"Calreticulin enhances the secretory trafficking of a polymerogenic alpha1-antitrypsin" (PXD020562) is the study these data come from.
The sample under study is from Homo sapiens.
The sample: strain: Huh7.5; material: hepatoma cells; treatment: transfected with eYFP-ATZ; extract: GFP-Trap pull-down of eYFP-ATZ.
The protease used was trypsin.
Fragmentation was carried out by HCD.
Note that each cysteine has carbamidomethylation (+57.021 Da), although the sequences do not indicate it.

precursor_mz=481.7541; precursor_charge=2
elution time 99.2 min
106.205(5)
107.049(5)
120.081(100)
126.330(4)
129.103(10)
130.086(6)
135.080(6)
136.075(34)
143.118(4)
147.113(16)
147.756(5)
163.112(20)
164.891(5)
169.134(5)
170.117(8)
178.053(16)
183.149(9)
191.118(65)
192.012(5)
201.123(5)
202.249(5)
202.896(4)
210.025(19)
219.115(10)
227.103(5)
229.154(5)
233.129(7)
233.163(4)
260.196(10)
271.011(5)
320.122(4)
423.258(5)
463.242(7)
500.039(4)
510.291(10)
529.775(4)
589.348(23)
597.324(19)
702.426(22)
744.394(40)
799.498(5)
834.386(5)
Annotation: y1 +K (147.113), y2 +L (260.196), y3 +Y (423.258), y4 +S (510.291), y5 +S (597.324), y6 +F (744.394), b2 +AF (219.115), y1-H2O (129.103), y1-NH3 (130.086), a2 (191.118), F immonium (120.081), Y immonium (136.075)
Leading candidate: AFFSSYLK - 99%
Mods: none; Calculated monoisotopic mass: 961.4909 Da; Mass error: +2.8 ppm; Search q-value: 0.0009; Precursor neutral mass: 961.494 Da